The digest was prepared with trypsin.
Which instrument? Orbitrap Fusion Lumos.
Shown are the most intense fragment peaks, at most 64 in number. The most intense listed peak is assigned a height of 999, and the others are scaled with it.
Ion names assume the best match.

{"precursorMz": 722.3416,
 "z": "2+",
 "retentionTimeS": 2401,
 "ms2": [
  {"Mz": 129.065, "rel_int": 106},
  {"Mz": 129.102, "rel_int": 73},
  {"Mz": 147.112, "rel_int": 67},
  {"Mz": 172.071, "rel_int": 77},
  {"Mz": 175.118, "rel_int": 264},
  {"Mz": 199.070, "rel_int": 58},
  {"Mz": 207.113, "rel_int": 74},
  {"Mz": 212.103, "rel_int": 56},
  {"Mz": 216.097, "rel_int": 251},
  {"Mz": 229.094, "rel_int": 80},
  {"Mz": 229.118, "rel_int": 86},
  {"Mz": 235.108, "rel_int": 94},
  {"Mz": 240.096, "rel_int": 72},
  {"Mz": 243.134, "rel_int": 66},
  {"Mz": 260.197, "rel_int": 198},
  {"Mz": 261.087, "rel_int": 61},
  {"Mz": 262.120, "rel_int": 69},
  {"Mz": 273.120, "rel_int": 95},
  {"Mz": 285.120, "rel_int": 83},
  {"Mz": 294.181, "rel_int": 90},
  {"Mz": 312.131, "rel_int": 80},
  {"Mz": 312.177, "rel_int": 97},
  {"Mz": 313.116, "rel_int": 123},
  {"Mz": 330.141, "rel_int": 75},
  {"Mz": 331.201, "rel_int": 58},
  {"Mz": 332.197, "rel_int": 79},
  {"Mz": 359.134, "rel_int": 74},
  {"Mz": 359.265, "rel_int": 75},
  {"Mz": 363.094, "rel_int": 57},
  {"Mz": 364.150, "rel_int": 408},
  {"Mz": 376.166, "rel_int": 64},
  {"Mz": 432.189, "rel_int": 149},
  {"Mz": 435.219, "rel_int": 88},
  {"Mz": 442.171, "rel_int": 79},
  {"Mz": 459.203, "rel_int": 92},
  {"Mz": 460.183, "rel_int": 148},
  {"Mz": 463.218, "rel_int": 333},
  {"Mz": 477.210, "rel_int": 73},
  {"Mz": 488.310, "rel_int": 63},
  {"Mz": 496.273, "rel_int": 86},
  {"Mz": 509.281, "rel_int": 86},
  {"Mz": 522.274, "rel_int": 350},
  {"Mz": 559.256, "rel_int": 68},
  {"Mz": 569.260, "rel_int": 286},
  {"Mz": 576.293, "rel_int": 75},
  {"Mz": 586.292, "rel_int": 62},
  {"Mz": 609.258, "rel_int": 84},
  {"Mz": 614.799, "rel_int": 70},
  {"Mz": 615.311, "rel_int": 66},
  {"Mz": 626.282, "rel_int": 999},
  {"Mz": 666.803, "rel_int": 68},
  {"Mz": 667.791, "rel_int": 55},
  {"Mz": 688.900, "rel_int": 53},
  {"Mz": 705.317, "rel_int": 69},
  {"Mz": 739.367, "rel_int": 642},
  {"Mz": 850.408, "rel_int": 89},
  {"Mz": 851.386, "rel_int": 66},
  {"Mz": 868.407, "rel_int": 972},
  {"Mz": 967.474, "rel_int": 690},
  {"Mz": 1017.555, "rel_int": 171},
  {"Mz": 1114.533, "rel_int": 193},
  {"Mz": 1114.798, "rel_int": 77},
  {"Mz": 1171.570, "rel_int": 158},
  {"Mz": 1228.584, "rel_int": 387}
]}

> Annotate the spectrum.
172.071 → int NG
175.118 → y1
199.070 → b2-NH3
216.097 → b2
229.094 → int NGG
229.118 → int VE
243.134 → int EL
262.120 → int GGF
273.120 → b3
312.131 → b4-H2O
312.177 → y2
313.116 → b4-NH3
330.141 → b4
459.203 → b5-H2O
460.183 → b5-NH3
477.210 → b5
559.256 → b6-NH3
569.260 → y4
586.292 → y10++
609.258 → y5-NH3
614.799 → y11++
626.282 → y5
705.317 → b7
739.367 → y6
850.408 → y7-H2O
851.386 → y7-NH3
868.407 → y7
967.474 → y8
1114.533 → y9
1171.570 → y10
1228.584 → y11

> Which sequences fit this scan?
- TNGGFVELGPC[Carbamidomethyl]HR, 99%

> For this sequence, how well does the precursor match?
The calculated m/z equals 722.3435; accordingly, the error equals -2.7 ppm.